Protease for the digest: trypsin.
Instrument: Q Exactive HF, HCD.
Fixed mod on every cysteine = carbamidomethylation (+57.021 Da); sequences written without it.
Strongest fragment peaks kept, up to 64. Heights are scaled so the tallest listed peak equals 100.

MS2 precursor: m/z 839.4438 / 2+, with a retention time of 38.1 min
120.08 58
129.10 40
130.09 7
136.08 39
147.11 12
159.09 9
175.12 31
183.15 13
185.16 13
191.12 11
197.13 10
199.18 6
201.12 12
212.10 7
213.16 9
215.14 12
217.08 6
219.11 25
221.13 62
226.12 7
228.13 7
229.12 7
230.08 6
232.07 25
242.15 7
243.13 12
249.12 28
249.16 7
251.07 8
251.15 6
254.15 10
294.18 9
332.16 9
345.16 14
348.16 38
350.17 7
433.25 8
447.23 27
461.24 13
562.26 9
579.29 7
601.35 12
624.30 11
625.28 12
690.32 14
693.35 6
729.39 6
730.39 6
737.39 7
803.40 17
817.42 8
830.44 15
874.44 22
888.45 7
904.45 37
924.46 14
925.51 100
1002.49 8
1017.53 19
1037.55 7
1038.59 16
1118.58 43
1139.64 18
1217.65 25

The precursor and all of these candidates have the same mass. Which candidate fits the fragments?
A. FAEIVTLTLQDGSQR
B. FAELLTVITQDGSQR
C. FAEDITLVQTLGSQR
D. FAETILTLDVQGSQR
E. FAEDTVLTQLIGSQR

A fits best. Matching b and y ions: 13 for A, 10 for B, 7 for C, 5 for D and 6 for E.

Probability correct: 0.99
Annotation:
imm. F: 120.08
y(1): 175.12
a(2): 191.12
b(2): 219.11
b(3): 348.16
a(4): 433.25
y(4): 447.23
b(4): 461.24
y(5): 562.26
y(6): 690.32
y(13) 2+: 730.39
y(7): 803.40
p-H2O 2+: 830.44
y(8): 904.45
y(9): 1017.53
y(10): 1118.58
y(11): 1217.65